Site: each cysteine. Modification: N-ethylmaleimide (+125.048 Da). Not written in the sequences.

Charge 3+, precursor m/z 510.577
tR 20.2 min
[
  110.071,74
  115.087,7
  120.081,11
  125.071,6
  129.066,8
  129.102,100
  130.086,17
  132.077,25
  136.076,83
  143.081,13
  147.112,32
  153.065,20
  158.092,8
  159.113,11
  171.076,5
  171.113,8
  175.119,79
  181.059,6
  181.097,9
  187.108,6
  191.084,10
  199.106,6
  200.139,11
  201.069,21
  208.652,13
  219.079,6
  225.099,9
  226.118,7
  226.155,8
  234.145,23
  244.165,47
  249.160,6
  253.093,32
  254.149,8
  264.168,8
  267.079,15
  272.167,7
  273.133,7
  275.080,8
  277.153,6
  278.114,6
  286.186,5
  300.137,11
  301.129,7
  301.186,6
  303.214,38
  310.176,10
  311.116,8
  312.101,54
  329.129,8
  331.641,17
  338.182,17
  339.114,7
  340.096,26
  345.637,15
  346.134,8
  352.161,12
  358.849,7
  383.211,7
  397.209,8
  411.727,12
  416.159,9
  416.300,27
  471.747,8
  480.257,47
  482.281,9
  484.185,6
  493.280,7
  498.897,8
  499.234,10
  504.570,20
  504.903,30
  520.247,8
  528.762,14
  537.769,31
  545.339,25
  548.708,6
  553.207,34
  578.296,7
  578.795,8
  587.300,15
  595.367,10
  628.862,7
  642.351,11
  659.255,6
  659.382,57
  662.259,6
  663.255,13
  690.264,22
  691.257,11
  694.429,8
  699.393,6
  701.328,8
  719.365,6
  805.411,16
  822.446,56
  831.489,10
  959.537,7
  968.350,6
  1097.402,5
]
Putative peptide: QCVDHYNEIKR
How sure: 99%
Modifications: only the fixed ones | Calculated mass: 1528.7093 Da | Matched intensity: 56% | Backbone bonds with an ion: 10 of 10 | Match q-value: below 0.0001 | Neutral mass: 1528.709 Da | Order taken from the database: none
Fragment matches: y1 = 175.119 | y2 = 303.214 | y3 = 416.300 | y3++ = 208.652 | y4 = 545.339 | y5 = 659.382 | y6 = 822.446 | y6++ = 411.727 | y7++ = 480.257 | y8++ = 537.769 | y8+++ = 358.849 | y9++ = 587.300 | y10++ = 701.328 | y1-NH3 = 158.092 | y2-NH3 = 286.186 | y3-NH3++ = 200.139 | y4-H2O++ = 264.168 | y5-NH3 = 642.351 | y6-NH3 = 805.411 | y7-NH3++ = 471.747 | y8-H2O++ = 528.762 | y9-H2O++ = 578.296 | y9-NH3++ = 578.795 | b2-H2O = 339.114 | b2-NH3 = 340.096 | b4-H2O = 553.207 | b5-H2O = 690.264 | b5-NH3 = 691.257 | b5-H2O++ = 345.637 | b7-NH3 = 968.350 | b7-H2O++ = 484.185 | b8-NH3 = 1097.402 | b8-H2O++ = 548.708 | a2 = 329.129 | parent-H2O+++ = 504.570 | parent-NH3+++ = 504.903 | int(DH-CO) = 225.099 | int(DH) = 253.093 | int(HY-CO) = 273.133 | int(YN) = 278.114 | int(HY) = 301.129 | int(VDH) = 352.161 | int(DHY) = 416.159 | H immonium = 110.071 | Y immonium = 136.076

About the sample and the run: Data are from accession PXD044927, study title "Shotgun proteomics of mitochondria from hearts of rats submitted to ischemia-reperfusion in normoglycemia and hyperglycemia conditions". The sample under study is from Rattus norvegicus. Recorded for this sample: material: cardiac mitochondria; treatment: ex vivo ischemia-reperfusion; medium: hyperglycemic Krebs-Henseleit buffer. The protein sample was treated with trypsin for digestion. Instrument for these spectra: Q Exactive HF.